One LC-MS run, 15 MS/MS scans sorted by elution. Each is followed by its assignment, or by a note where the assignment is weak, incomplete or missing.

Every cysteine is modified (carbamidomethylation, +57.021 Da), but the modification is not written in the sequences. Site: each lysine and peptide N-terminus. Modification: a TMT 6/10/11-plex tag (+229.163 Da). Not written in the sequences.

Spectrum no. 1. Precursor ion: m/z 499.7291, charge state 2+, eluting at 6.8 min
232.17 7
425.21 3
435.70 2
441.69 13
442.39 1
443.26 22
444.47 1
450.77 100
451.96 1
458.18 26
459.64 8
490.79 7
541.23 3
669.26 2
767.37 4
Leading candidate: GSS(+79.97)PEGR
Certainty: about even
Not ruled out: GS(+79.97)SPEGR (less likely)
Positional isomers that this scan does not fully resolve.
Precursor neutral mass: 997.444 Da
Fragment annotation for the first candidate: y2 232.17, b3-H3PO4 443.26, p-H3PO4²⁺ 450.77, y4 458.18, p-H2O²⁺ 490.79, b3 541.23, b5-H3PO4 669.26, b5 767.37

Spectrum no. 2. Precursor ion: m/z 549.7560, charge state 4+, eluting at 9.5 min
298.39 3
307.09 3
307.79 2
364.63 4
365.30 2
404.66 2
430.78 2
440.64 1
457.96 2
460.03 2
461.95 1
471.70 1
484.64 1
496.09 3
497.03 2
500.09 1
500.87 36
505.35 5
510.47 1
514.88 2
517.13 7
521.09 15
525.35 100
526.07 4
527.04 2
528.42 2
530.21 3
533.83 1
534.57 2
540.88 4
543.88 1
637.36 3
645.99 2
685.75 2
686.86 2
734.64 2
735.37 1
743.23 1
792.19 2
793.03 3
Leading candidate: SRS(+79.97)VS(+79.97)PHRGDDQGRPR
Certainty: less likely
Not ruled out: S(+79.97)RSVS(+79.97)PHRGDDQGRPR (less likely)
Positional isomers that this scan does not fully resolve.
Precursor neutral mass: 2194.995 Da
Fragment annotation for the first candidate: b5-H3PO4²⁺ 404.66, p-H3PO4⁴⁺ 525.35

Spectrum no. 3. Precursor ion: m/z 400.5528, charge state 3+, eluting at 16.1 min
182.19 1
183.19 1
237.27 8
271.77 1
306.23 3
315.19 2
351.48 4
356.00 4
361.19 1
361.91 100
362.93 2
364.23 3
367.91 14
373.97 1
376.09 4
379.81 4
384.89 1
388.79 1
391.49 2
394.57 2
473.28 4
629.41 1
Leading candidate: VSGPSS(+79.97)K
Certainty: about even
Not ruled out: VSGPS(+79.97)SK (less likely)
Positional isomers that this scan does not fully resolve.
Precursor neutral mass: 1198.637 Da
Fragment annotation for the first candidate: p-H3PO4³⁺ 367.91, y1 376.09, b3 473.28, y4-H3PO4 629.41

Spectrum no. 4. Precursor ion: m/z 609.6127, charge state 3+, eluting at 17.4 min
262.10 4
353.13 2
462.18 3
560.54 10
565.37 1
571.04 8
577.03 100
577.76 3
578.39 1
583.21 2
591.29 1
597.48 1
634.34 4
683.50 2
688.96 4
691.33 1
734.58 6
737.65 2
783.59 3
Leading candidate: SGSRPQS(+79.97)PSGDAESR
Certainty: about even
Not ruled out: SGS(+79.97)RPQSPSGDAESR (less likely); SGSRPQSPS(+79.97)GDAESR (less likely); S(+79.97)GSRPQSPSGDAESR (less likely)
Positional isomers that this scan does not fully resolve.
Protein: Kelch repeat and BTB domain-containing protein 11 (Kbtbd11, Q8BNW9)
Residues: 314-328
Organism: Mus musculus
Precursor neutral mass: 1825.816 Da
Fragment annotation for the first candidate: y2 262.10, y4 462.18, b13-H3PO4²⁺ 734.58, b13²⁺ 783.59

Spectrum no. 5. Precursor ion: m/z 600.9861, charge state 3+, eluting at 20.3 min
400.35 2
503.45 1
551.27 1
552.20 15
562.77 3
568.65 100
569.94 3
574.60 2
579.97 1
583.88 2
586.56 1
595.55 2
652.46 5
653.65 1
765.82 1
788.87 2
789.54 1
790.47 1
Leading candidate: RQEPLRQPS(+79.97)PQR
Certainty: about even
Not ruled out: n/a
Precursor neutral mass: 1799.936 Da
Fragment annotation: p-H3PO4³⁺ 568.65, b9-H3PO4²⁺ 652.46

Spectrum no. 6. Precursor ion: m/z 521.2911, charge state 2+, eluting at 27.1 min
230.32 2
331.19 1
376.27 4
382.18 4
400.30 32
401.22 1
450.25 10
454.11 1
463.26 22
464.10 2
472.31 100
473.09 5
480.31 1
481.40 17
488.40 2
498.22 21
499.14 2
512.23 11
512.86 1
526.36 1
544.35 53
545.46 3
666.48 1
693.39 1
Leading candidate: no peptide assigned
Precursor neutral mass: 1040.568 Da

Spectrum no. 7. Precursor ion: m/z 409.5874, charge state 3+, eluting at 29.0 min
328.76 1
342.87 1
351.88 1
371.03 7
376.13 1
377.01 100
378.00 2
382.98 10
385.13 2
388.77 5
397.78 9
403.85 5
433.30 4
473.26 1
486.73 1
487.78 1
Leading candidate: no reliable match
Precursor neutral mass: 1225.740 Da

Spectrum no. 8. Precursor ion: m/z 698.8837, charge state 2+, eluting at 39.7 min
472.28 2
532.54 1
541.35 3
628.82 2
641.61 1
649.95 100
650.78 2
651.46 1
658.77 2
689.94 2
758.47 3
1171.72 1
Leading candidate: IES(+79.97)PEKR
Certainty: more likely than not
Not ruled out: n/a
Precursor neutral mass: 1395.753 Da
Fragment annotation: b2 472.28, b3-H3PO4 541.35, p-H3PO4²⁺ 649.95, p-H2O²⁺ 689.94, y4 758.47

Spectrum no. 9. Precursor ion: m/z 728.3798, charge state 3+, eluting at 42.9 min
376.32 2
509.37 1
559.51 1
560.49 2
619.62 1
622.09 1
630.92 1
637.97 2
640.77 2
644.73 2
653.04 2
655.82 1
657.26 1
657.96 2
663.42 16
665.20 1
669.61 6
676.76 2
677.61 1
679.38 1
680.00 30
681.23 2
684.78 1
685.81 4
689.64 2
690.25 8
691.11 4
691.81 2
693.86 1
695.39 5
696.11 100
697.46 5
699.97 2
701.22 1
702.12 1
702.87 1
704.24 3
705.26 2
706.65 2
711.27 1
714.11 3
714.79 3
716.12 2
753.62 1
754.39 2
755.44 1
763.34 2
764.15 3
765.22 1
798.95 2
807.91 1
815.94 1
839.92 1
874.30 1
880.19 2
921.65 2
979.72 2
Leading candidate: unassigned
Precursor neutral mass: 2182.118 Da

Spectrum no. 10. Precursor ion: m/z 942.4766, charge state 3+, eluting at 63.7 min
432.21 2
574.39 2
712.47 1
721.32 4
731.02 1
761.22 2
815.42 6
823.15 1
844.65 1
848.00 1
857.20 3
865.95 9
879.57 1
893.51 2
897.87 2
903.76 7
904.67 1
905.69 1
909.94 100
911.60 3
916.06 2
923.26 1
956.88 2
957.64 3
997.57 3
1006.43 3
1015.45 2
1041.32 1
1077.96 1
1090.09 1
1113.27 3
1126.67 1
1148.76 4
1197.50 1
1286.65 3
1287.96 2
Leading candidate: SDAAPAAS(+79.97)DSKPSSAEPAPSSK
Certainty: highly likely
Not ruled out: n/a
Mods: phosphorylation on S8
Calculated mass: 2824.4100 Da
Protein: Brain acid soluble protein 1 (Basp1, Q91XV3)
Residues: 160-181
Organism: Mus musculus
Precursor neutral mass: 2824.408 Da
Fragment annotation: b11-H3PO4²⁺ 721.32, y6 815.42, y13²⁺ 865.95, p-H3PO4³⁺ 909.94, b16-H3PO4²⁺ 956.88, b16²⁺ 1006.43, y19-H3PO4²⁺ 1113.27, y20-H3PO4²⁺ 1148.76, y11 1286.65

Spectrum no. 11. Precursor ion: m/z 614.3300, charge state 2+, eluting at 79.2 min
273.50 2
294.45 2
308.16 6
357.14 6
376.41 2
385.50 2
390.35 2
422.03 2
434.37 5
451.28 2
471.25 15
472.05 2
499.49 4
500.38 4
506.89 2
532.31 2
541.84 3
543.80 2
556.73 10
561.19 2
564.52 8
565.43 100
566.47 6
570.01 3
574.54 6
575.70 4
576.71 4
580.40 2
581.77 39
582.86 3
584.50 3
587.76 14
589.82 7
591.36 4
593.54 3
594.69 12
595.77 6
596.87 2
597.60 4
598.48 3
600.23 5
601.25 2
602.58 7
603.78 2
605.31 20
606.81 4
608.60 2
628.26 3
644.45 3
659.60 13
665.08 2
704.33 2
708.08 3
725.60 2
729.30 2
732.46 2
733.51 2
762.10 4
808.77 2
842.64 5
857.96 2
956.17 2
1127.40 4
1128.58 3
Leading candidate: unknown
Precursor neutral mass: 1226.645 Da

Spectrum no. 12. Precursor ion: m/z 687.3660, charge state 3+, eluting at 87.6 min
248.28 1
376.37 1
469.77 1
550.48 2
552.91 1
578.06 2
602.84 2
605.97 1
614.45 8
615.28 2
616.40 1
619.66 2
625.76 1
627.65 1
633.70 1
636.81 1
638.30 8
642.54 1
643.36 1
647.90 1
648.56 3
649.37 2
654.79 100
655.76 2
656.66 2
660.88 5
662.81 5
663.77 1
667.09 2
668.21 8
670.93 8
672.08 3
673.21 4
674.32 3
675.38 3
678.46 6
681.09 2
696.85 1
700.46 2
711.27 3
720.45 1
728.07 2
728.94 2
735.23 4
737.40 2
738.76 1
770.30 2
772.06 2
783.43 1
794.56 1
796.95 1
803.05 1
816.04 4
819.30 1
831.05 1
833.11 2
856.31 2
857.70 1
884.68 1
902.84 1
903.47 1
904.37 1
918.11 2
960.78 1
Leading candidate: unassigned
Precursor neutral mass: 2059.076 Da

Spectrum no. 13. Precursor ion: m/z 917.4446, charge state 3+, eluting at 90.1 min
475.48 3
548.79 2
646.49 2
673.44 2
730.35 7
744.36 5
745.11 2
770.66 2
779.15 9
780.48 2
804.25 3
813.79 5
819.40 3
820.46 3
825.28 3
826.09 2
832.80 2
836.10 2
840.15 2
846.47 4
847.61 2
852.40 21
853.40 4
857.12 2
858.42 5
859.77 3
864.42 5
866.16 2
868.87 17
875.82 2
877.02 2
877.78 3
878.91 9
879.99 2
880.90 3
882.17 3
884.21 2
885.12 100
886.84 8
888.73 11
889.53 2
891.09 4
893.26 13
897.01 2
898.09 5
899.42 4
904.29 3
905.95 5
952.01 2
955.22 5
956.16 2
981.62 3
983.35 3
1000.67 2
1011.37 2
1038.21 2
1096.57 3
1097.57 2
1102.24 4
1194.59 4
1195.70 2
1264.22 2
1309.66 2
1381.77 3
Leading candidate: no peptide assigned
Precursor neutral mass: 2749.312 Da

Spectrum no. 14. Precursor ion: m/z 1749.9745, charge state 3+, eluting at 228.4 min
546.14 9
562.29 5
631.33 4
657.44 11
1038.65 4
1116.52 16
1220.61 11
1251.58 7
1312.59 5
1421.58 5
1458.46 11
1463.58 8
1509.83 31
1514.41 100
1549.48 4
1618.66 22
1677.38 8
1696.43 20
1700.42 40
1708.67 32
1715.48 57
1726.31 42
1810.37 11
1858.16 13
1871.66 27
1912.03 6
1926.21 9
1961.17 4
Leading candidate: unassigned
Precursor neutral mass: 5246.902 Da

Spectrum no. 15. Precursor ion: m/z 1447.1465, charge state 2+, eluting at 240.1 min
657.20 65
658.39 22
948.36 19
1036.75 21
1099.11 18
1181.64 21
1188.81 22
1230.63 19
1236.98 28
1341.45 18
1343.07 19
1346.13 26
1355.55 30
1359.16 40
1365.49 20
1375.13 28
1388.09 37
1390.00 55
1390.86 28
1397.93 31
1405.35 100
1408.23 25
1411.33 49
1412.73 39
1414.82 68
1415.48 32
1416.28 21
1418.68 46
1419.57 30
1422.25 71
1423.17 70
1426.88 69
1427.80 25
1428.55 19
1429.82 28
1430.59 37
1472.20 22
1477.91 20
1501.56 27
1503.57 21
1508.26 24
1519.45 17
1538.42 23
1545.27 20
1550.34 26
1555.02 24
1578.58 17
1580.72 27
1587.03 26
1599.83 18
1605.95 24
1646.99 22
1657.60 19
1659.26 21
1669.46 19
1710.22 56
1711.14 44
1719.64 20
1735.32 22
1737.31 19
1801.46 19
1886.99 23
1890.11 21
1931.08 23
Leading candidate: unknown
Precursor neutral mass: 2892.278 Da

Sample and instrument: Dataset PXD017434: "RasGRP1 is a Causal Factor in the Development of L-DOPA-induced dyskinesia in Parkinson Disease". The specimen is from Mus musculus. Experimental condition: material: striatum; treatment: L-DOPA; extract: phosphopeptide enrichment (Fe-NTA). Digestion was done with trypsin. Mass spectrometer: Orbitrap Fusion. Fragmentation method: CID. Low-resolution MS/MS; allow 0.5 m/z on fragment masses.